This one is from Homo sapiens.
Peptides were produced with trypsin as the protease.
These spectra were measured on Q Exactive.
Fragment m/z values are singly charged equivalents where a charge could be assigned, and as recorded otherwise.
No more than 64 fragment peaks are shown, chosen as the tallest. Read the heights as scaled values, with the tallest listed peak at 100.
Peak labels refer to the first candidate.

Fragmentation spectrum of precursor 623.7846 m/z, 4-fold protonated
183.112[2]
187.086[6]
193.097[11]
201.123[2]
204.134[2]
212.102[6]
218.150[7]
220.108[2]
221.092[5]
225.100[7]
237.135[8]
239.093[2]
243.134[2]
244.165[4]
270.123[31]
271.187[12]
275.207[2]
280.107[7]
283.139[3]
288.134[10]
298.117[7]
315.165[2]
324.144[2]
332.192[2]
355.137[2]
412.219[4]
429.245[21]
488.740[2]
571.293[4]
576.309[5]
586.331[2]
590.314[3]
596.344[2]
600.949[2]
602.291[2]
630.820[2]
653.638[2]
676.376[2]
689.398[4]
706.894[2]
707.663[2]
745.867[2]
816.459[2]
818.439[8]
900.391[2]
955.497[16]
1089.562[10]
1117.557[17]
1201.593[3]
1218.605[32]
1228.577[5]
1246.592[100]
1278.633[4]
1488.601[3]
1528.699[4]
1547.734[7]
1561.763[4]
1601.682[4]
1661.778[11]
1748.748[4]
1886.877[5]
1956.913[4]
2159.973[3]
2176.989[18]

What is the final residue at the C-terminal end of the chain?
K (lysine).

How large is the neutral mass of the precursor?
Neutral mass: 2491.109 Da; formula: (m/z − 1.00728) × 4.

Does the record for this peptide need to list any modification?
None to report.

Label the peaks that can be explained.
201.123 (y2-NH3); 218.150 (y2); 283.139 (int(PNA)); 288.134 (a2); 298.117 (b2-H2O); 315.165 (y3-NH3); 332.192 (y3); 355.137 (b3-H2O); 412.219 (y4-NH3); 429.245 (y4); 571.293 (y9++); 576.309 (y5); 630.820 (y10-H2O++); 689.398 (y6); 745.867 (y12++); 818.439 (y7); 955.497 (y8); 1278.633 (y10); 1547.734 (y13); 1661.778 (y14); 1956.913 (y17); 2159.973 (y19-NH3); 2176.989 (y19)

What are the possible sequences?
EWGYASHNGPDHWHELFPNAK
Estimated probability: 99%

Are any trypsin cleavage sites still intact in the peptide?
No missed cleavages.

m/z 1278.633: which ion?
At m/z 1278.633: y10, corresponding to the last 10 residues (HWHELFPNAK), charge 1+.

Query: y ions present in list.
y2, y3, y4, y5, y6, y7, y8, y9, y10, y12, y13, y14, y17 and y19.